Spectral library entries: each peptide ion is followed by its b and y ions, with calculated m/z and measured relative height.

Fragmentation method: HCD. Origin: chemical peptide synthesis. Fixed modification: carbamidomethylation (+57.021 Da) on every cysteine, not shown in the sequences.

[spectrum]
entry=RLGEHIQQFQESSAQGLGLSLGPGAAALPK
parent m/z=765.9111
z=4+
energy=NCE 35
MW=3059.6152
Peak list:
244.166	1.00 (y2)
781.457	0.86 (y9)
683.847	0.64 (b11^2)
619.325	0.63 (b10^2)
724.435	0.63 (y8)
481.762	0.52 (b8^2)
147.113	0.52 (y1)
706.399	0.51 (b6)
834.458	0.47 (b7)
898.937	0.45 (b16^2)
727.363	0.44 (b12^2)
962.517	0.41 (b8)
593.315	0.38 (b5)
870.427	0.34 (b15^2)
555.296	0.33 (b9^2)
1109.585	0.33 (b9)
362.721	0.32 (y8^2)
599.627	0.31 (b16^3)
357.250	0.29 (y3)
806.397	0.29 (b14^2)
1237.644	0.26 (b10)
981.573	0.24 (y11)
894.541	0.21 (y10)
770.879	0.21 (b13^2)
456.257	0.20 (b4)
627.382	0.18 (y7)
417.733	0.15 (b7^2)
1040.532	0.15 (b19^2)
983.990	0.13 (b18^2)
725.425	0.13 (y16^2)
955.479	0.13 (b17^2)

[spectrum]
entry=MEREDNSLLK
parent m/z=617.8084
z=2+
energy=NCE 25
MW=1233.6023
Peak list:
975.420	1.00 (b8)
147.113	0.95 (y1)
1088.504	0.77 (b9)
260.197	0.49 (y2)
862.336	0.40 (b7)
574.356	0.29 (y5)
661.261	0.24 (b5)
487.767	0.22 (y8^2)
488.214	0.18 (b8^2)

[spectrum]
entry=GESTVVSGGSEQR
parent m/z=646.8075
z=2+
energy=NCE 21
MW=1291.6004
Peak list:
819.396	1.00 (y8)
720.327	0.95 (y7)
633.295	0.56 (y6)
474.219	0.43 (b5)
573.288	0.33 (b6)
660.320	0.16 (b7)
918.464	0.16 (y9)
553.775	0.14 (y11^2)
375.151	0.09 (b4)
576.274	0.09 (y5)
274.103	0.08 (b3)
1019.512	0.07 (y10)
519.252	0.07 (y4)
187.071	0.05 (b2)
175.119	0.05 (y1)
459.736	0.05 (y9^2)
303.178	0.05 (y2)
510.259	0.05 (y10^2)

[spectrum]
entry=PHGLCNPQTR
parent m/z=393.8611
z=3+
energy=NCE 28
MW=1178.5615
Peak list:
501.278	1.00 (y4)
251.143	0.77 (y4^2)
404.225	0.36 (y3)
235.119	0.27 (b2)
405.224	0.27 (b4)
679.298	0.22 (b6)
276.167	0.20 (y2)
565.255	0.14 (b5)
292.140	0.14 (b3)
175.119	0.13 (y1)
388.179	0.07 (y6^2)
615.321	0.06 (y5)
283.131	0.04 (b5^2)

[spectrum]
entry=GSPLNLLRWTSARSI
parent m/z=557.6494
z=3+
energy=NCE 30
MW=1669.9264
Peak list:
658.875	1.00 (y11^2)
763.944	0.68 (y13^2)
715.417	0.46 (y12^2)
601.854	0.17 (y10^2)
545.312	0.13 (y9^2)
132.102	0.11 (y1)
533.304	0.08 (y5)
145.061	0.08 (b2)
851.510	0.07 (b8)
426.259	0.06 (b8^2)
488.770	0.05 (y8^2)
820.431	0.05 (y7)
634.352	0.02 (y6)
446.272	0.01 (y4)
267.156	0.01 (y5^2)

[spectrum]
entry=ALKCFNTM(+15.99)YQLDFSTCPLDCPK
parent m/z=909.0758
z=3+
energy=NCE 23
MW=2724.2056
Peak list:
729.360	1.00 (y6)
1077.470	0.63 (y9)
990.438	0.62 (y8)
889.391	0.53 (y7)
1339.566	0.46 (y11)
751.344	0.41 (b12^2)
1224.539	0.37 (y10)
637.289	0.28 (b10^2)
1452.650	0.24 (y12)
404.196	0.21 (y3)
693.831	0.18 (b11^2)
244.166	0.16 (y2)
824.879	0.16 (b13^2)
982.448	0.16 (b8)
1145.512	0.14 (b9)
1273.570	0.13 (b10)
620.323	0.12 (b5)
734.365	0.11 (b6)
612.773	0.11 (y10^2)
519.223	0.11 (y4)
445.199	0.10 (y7^2)
1386.654	0.09 (b11)
1501.681	0.08 (b12)
868.395	0.08 (b14^2)
872.389	0.08 (y14^2)
365.184	0.07 (y6^2)
1161.516	0.06 (b19^2)
495.723	0.06 (y8^2)
539.239	0.06 (y9^2)
573.260	0.06 (b9^2)
835.413	0.05 (b7)
1648.750	0.05 (b13)
918.918	0.04 (b15^2)
632.307	0.04 (y5)
473.254	0.04 (b4)
790.858	0.04 (y13^2)
491.728	0.04 (b8^2)
726.828	0.03 (y12^2)
1743.772	0.03 (y14)
998.934	0.03 (b16^2)
1271.049	0.03 (y20^2)
1241.531	0.03 (b20^2)
1053.453	0.02 (y17^2)

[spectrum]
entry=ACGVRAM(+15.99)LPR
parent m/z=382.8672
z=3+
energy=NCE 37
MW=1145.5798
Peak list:
175.119	1.00 (y1)
272.172	0.79 (y2)
458.263	0.57 (y8^2)
385.256	0.34 (y3)
232.075	0.16 (b2)
603.328	0.13 (y5)
429.753	0.10 (y7^2)
380.218	0.10 (y6^2)
538.279	0.08 (y9^2)
532.291	0.05 (y4)
193.132	0.02 (y3^2)
289.096	0.02 (b3)